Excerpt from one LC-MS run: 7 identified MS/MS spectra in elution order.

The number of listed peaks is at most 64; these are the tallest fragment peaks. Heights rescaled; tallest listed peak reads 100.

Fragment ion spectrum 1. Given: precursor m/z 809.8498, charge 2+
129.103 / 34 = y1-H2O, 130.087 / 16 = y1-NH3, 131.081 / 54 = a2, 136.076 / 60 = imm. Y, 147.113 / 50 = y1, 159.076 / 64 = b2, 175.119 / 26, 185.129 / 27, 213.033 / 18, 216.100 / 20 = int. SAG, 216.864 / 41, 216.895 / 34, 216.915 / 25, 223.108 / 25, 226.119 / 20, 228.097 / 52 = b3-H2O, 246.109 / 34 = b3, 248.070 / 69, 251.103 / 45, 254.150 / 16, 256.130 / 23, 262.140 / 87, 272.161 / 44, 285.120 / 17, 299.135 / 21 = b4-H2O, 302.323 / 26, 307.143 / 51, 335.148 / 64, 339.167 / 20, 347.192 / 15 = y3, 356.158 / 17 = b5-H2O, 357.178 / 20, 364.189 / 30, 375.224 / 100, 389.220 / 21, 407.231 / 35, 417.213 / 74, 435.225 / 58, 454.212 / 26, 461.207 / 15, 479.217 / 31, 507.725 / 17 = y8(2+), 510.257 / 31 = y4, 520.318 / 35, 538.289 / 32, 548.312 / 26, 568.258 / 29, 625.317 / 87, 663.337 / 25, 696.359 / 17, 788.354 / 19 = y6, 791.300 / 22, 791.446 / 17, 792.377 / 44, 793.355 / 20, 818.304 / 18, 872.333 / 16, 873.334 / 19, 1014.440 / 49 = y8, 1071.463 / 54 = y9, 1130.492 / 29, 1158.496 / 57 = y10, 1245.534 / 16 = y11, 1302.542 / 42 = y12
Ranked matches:
1) SASAGSSGPEYDYAEK, almost certain, 99%
PTMs: none
Theoretical neutral mass: 1617.6795 Da
Share of listed intensity explained: 32%
Measured neutral mass: 1617.685 Da

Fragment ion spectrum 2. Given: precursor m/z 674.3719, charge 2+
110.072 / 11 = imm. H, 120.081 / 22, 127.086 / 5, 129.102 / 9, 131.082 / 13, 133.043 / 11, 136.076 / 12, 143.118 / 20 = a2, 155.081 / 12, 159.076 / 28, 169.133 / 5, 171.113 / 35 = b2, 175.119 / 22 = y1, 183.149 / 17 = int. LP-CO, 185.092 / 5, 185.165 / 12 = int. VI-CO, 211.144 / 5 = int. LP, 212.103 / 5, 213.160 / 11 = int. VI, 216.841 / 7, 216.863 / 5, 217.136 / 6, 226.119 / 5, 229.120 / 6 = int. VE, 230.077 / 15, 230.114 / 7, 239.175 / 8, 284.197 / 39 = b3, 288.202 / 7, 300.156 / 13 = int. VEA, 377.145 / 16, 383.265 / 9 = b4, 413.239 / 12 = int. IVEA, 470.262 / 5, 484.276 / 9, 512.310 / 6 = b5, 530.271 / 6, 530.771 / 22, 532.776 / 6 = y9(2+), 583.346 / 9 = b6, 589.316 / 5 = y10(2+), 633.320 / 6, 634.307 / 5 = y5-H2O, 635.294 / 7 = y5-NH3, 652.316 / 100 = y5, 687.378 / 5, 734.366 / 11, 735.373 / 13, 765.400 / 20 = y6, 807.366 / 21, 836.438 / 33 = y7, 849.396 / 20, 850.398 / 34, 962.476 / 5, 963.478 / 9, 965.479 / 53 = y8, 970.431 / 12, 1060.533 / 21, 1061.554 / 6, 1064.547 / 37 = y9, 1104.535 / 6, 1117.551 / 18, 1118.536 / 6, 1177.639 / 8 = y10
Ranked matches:
1) AVIVEALPHNER, almost certain, 99%
PTMs: none
Theoretical neutral mass: 1346.7306 Da
Share of listed intensity explained: 53%
Measured neutral mass: 1346.729 Da
Probably mixed in: SAAGPIDTSEELR [z=2] - b2 (159.076), b3 (230.114), y2 (288.202), y5 (633.320), y6 (734.366), y7 (849.396), y8 (962.476)

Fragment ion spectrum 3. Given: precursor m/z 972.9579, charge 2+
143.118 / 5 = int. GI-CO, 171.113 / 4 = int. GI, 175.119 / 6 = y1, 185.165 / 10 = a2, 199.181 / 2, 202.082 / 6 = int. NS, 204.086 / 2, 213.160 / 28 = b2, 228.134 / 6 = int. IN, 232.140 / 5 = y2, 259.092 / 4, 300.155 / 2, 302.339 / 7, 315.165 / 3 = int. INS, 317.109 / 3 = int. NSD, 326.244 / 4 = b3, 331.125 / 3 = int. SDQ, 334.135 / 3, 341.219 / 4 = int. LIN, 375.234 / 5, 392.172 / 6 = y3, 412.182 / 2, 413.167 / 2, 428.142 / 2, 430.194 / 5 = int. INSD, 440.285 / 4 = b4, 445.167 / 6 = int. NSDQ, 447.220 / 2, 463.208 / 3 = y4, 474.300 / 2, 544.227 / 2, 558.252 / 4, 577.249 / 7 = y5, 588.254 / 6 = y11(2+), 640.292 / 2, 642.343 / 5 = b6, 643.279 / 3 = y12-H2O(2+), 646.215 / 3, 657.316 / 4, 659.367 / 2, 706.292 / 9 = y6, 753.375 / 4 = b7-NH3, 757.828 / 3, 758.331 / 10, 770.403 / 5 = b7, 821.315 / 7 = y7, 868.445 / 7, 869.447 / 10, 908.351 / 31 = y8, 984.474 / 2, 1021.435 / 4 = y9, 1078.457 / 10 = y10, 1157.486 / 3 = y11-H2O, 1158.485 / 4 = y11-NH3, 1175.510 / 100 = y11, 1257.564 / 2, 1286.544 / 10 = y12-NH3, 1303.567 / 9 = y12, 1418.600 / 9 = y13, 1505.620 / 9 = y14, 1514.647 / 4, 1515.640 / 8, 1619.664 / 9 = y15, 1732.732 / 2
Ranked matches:
1) VLINSDQPGISDENAC[Carbamidomethyl]GR, almost certain, 99%
PTMs: carbamidomethylation on C16
Theoretical neutral mass: 1943.9007 Da
Share of listed intensity explained: 78%
Measured neutral mass: 1943.901 Da

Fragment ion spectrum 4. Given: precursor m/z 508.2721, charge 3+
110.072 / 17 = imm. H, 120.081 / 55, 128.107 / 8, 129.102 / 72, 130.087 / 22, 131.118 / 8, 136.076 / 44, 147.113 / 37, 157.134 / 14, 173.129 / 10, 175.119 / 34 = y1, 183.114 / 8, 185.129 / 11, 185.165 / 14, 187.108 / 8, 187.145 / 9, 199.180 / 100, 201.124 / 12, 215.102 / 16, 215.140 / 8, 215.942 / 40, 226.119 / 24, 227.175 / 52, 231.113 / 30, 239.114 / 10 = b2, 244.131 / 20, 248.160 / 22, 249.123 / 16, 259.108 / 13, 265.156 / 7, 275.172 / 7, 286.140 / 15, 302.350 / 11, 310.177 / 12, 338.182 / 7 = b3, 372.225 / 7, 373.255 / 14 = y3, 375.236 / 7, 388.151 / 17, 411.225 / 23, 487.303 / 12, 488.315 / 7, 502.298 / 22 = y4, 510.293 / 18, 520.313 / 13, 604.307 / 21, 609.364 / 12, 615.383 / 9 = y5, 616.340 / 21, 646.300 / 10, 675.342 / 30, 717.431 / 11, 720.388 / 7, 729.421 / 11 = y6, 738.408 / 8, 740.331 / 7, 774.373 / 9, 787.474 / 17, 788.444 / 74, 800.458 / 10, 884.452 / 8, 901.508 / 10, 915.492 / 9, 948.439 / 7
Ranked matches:
1) THVNLDNNLEVVR, highly likely, 90%
PTMs: none
Theoretical neutral mass: 1521.7900 Da
Share of listed intensity explained: 10%
Measured neutral mass: 1521.794 Da
Probably mixed in: VDALEGALAR [z=2] - b2 (215.102), b3 (286.140), y6 (616.340), y8 (800.458), y9 (915.492)

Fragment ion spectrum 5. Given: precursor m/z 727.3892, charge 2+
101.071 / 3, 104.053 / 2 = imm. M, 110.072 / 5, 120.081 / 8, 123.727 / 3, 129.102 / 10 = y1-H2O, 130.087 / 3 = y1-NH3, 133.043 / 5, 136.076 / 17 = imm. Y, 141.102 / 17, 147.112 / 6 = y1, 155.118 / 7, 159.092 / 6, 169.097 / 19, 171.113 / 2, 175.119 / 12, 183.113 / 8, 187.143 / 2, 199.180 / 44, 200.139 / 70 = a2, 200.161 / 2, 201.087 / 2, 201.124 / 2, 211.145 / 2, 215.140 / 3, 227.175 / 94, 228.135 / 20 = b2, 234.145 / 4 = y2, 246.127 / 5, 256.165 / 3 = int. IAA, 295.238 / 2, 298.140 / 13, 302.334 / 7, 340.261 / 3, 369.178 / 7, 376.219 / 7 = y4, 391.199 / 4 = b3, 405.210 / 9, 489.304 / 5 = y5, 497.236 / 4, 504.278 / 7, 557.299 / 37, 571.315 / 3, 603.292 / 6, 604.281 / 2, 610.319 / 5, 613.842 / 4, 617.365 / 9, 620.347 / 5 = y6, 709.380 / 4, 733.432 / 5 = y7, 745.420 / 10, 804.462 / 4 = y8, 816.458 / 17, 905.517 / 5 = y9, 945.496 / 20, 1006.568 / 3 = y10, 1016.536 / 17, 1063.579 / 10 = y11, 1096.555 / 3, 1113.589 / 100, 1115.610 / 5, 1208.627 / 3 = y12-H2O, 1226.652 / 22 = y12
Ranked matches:
1) NIYGTTALMIAASK, almost certain, 99%
PTMs: none
Theoretical neutral mass: 1452.7647 Da
Share of listed intensity explained: 28%
Protein: Protein 21.1 (QR46_1360, A0A132NX33)
Measured neutral mass: 1452.764 Da
Probably mixed in: ILIPAEAQLVTER [z=2] - y1 (175.119), b2 (227.175), b3 (340.261), y3 (405.210), y4 (504.278), y5 (617.365), y6 (745.420), y7 (816.458), y8 (945.496), y9 (1016.536), y10 (1113.589)

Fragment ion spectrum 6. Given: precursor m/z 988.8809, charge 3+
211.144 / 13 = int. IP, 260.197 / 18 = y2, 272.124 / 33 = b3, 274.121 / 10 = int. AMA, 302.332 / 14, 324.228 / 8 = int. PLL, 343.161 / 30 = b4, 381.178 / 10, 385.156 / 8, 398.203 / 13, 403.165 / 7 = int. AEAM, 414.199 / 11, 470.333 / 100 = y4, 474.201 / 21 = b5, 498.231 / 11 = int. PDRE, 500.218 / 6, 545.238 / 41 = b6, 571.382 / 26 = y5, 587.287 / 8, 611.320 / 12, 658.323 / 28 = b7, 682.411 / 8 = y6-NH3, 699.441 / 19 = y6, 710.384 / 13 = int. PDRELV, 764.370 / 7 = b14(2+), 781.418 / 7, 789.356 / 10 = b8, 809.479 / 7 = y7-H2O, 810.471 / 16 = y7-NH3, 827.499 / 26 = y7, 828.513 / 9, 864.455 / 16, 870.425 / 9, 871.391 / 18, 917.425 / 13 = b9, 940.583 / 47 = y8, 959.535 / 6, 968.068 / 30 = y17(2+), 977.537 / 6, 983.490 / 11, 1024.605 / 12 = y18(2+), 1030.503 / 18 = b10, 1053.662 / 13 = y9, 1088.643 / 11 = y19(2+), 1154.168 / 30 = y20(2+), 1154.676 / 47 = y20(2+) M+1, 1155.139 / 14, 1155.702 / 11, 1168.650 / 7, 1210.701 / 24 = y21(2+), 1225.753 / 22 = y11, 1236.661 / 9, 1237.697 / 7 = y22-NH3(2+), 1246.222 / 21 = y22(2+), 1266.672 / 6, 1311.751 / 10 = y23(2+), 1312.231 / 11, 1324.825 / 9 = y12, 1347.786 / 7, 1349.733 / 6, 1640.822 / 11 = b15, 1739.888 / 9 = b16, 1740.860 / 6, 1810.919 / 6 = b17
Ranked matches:
1) AAEAMAIMQIPDRELVATLLQQTPLLK, almost certain, 99%
PTMs: none
Theoretical neutral mass: 2963.6188 Da
Share of listed intensity explained: 77%
Protein: Alpha adaptin (QR46_3163, A0A132NS38)
Measured neutral mass: 2963.621 Da

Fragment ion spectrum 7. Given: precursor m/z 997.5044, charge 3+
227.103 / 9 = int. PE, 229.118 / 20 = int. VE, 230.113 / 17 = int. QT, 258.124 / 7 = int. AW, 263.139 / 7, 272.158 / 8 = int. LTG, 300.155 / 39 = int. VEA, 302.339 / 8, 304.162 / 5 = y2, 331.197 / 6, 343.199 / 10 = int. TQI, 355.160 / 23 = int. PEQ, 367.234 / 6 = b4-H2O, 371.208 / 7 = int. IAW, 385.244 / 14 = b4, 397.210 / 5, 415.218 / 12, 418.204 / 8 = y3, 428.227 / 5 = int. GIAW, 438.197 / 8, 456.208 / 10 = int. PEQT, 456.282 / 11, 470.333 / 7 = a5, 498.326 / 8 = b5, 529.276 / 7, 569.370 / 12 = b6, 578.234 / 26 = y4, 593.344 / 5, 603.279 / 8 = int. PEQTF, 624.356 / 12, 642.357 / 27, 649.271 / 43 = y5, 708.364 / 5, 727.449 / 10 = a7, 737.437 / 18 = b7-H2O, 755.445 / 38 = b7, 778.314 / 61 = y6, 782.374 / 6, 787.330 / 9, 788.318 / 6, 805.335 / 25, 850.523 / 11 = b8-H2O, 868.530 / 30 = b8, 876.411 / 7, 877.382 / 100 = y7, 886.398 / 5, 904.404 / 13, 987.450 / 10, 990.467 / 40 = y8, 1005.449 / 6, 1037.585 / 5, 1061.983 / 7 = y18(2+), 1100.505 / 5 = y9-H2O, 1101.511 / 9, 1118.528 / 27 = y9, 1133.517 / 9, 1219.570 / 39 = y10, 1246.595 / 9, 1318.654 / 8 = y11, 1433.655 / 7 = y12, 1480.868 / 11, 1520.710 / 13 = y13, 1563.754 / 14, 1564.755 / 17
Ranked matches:
1) ILTGIAWIPEQTFSDVTQIVEAC[Carbamidomethyl]NER, almost certain, 99%
PTMs: carbamidomethylation on C23
Theoretical neutral mass: 2989.4855 Da
Share of listed intensity explained: 72%
Measured neutral mass: 2989.491 Da

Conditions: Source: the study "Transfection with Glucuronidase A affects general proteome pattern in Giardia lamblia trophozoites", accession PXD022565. The sample material stems from Giardia duodenalis assemblage B. Recorded for this sample: strain: WBC6; material: trophozoites; genotype: wild type (untransfected); medium: modified TYI-S-33. Proteolysis: trypsin. The mass spectrometer used was Q Exactive HF, with HCD as the fragmentation method.